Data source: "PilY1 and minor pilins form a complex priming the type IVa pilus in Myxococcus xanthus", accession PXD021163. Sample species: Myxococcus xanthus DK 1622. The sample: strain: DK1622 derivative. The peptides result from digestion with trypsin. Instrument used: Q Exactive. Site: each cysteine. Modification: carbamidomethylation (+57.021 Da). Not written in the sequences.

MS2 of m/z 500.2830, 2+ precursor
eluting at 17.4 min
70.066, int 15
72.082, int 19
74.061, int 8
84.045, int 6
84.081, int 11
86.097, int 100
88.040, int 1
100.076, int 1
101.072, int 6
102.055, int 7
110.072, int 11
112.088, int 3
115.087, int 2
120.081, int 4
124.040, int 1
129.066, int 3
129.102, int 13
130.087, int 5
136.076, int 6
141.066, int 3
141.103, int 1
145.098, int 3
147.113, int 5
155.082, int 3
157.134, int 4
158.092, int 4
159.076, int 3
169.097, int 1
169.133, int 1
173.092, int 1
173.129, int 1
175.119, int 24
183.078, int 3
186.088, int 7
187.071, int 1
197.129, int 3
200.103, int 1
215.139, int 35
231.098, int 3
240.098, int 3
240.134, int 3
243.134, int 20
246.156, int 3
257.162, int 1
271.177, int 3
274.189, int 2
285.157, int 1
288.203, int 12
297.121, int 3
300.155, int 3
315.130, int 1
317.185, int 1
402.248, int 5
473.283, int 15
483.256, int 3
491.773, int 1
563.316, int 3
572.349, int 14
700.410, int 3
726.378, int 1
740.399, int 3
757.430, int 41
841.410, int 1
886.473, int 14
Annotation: 72.082 (imm(V)), 84.045 (imm(E-H2O)), 86.097 (imm(L/I)), 101.072 (imm(Q)), 102.055 (imm(E)), 112.088 (imm(R-NH3)), 158.092 (y_1-NH3+), 159.076 (int(EG-CO)), 175.119 (y_1+), 186.088 (int(GQ)), 187.071 (int(EG)), 200.103 (int(AQ)), 215.139 (a_2+), 243.134 (b_2+), 257.162 (y_2-NH3+), 274.189 (y_2+), 285.157 (int(GQV)), 297.121 (int(EGQ-H2O)), 300.155 (b_3+), 315.130 (int(EGQ)), 402.248 (y_3+), 473.283 (y_4+), 491.773 (prec-NH3++), 572.349 (y_5+), 700.410 (y_6+), 726.378 (b_7+), 740.399 (y_7-NH3+), 757.430 (y_7+), 886.473 (y_8+)
Proposed sequence: IEGQVAQVR
Conf.: confident
PTMs: none
Precursor mass error: +0.6 ppm
Bond coverage: 8 of 8
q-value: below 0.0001
Organism: Myxococcus xanthus
Measured neutral mass: 998.551 Da
Order not fixed by the main ion series: none